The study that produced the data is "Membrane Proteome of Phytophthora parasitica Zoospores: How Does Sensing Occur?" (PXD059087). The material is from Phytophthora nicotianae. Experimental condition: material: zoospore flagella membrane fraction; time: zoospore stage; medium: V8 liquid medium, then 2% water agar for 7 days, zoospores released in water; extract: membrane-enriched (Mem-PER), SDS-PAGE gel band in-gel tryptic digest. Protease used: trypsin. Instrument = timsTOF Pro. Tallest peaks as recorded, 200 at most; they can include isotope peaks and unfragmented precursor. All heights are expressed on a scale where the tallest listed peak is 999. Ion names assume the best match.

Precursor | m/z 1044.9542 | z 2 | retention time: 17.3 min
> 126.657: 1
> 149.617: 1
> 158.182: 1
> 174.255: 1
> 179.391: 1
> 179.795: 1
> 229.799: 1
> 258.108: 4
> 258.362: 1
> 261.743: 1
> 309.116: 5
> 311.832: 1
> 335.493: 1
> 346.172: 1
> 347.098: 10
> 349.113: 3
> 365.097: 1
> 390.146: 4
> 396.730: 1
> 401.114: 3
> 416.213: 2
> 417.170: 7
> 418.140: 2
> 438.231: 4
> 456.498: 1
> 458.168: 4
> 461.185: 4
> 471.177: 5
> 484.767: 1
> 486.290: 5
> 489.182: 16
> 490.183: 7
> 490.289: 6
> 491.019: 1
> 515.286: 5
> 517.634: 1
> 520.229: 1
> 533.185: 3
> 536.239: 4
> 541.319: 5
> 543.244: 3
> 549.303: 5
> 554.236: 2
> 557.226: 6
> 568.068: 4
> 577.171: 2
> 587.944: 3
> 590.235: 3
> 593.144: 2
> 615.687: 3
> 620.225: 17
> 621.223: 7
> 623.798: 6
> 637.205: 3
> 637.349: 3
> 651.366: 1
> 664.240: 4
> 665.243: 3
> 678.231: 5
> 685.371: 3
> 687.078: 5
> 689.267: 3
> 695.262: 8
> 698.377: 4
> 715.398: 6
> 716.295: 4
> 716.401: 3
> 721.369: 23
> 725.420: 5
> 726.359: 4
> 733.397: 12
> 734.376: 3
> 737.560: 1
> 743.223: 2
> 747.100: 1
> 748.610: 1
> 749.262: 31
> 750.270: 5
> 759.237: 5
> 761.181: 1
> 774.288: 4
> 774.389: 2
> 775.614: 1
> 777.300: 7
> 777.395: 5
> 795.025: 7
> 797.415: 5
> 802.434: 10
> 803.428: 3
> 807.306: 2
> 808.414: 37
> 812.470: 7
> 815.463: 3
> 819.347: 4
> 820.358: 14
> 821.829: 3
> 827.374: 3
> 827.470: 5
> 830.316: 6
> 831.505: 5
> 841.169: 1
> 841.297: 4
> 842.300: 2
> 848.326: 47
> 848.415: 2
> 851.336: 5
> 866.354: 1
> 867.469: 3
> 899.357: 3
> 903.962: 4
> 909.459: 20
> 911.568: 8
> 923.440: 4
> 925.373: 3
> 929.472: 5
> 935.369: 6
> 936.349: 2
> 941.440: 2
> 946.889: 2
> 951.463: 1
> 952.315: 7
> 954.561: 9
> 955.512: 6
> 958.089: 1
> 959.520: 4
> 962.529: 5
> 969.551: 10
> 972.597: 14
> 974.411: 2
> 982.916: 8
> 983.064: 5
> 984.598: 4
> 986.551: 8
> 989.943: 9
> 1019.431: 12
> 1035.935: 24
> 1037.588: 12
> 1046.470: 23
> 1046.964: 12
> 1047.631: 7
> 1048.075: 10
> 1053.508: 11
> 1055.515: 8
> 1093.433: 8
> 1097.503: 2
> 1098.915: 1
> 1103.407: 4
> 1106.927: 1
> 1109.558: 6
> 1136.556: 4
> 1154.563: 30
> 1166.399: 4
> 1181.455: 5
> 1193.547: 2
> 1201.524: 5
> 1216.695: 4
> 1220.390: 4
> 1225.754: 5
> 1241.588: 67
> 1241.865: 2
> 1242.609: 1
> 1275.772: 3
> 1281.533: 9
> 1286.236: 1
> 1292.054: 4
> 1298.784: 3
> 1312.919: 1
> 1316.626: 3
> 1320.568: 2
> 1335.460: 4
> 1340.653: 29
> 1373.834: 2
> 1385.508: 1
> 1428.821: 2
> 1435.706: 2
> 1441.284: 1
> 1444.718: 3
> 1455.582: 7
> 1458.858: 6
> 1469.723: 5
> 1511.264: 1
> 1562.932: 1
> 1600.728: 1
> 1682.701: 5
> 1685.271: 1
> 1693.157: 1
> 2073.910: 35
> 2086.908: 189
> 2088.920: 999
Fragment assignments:
490.29	y4
721.37	y7
808.41	y8
909.46	y9
1053.51	y11
1154.56	y12
1241.59	y13
1340.65	y14
1469.72	y15
1600.73	y16
347.10	b3
418.14	b4
489.18	b5
620.23	b6
749.26	b7
848.33	b8
935.37	b9
1093.43	b11
1281.53	b13
1455.58	b15
1136.56	y12-H2O
726.36	y15-H2O²⁺
827.37	y17-H2O²⁺
401.11	b4-NH3
830.32	b8-H2O
1682.70	b18-H2O
390.15	a4
461.19	a5
1035.94	precursor-H2O²⁺
2088.92	precursor
258.11	internal N[Deamidated]AA
490.18	b5 isotope
621.22	b6 isotope
750.27	b7 isotope
First choice: AC[Carbamidomethyl]N[Deamidated]AAMEVSTGSTSSGSTEIK
ID confidence: good, 95%
Monoisotopic mass: 2087.8987 Da
Precursor mass error: -2.3 ppm
Matched intensity: 65%
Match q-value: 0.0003
Measured neutral mass: 2087.894 Da
Residues whose order the peaks leave open: A1-N3, G16-S17, T18-K21